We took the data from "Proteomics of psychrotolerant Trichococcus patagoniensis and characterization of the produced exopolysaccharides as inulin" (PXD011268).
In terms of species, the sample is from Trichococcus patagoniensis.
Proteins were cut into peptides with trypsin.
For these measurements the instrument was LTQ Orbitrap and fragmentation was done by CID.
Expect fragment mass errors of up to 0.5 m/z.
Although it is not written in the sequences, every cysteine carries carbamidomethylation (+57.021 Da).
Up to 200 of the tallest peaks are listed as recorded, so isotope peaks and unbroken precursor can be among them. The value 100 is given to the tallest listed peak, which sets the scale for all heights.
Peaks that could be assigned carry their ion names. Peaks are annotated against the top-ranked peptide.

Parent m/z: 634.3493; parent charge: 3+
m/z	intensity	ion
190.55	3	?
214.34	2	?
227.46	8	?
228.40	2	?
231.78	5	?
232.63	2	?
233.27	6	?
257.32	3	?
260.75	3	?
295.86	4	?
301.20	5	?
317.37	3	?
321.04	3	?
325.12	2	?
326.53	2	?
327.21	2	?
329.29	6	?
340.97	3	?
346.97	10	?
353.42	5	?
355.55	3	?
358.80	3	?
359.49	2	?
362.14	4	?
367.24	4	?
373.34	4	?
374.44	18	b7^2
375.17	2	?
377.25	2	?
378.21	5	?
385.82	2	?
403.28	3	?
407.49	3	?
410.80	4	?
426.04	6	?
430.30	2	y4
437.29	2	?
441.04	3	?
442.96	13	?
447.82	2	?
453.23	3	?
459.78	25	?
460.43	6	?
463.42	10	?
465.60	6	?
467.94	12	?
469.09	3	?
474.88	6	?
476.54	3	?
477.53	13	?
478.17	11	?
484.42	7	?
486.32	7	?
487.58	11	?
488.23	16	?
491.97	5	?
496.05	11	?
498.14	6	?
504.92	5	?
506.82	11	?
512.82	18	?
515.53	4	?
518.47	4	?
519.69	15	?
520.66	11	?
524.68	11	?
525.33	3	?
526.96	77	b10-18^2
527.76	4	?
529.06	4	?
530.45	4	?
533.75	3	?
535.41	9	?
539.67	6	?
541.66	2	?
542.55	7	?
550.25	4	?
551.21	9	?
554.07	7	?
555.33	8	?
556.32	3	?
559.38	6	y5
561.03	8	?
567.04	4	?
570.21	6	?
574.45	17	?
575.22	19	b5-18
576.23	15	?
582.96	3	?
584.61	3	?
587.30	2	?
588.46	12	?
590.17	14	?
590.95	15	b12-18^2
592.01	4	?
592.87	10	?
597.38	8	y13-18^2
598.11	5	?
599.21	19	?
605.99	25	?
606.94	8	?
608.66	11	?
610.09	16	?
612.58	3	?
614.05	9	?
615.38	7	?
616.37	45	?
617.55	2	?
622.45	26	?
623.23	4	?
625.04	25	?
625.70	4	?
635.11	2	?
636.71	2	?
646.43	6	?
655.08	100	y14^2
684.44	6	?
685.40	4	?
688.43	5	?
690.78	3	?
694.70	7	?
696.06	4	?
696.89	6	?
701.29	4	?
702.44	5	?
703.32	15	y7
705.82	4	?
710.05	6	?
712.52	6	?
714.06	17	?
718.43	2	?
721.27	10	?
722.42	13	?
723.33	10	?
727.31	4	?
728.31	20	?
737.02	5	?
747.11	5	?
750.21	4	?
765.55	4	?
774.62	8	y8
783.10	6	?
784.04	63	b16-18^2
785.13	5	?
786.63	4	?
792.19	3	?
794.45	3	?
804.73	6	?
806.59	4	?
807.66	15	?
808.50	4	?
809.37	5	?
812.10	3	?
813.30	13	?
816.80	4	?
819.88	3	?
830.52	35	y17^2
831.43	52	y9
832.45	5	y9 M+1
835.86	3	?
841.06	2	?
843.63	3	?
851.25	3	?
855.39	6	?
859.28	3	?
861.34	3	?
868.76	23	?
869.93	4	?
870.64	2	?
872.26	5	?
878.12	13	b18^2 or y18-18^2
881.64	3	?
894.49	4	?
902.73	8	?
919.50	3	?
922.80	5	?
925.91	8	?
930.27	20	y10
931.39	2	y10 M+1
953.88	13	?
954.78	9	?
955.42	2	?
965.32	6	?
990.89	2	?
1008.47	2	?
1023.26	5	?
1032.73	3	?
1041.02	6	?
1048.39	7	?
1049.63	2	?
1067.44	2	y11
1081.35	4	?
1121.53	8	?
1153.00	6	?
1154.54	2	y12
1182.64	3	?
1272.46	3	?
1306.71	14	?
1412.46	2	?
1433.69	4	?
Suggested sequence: QITLHPGSHVGAGSEIGIK
Reliability: near certain
PTMs: none | Molecular formula: C83H137N25O26 | Precursor mass error: +4.9 ppm | Explained intensity: 28% | Bond coverage: 10 of 18 | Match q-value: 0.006 | From protein: Probable endonuclease 4 (nfo, A0A2T5IKC3)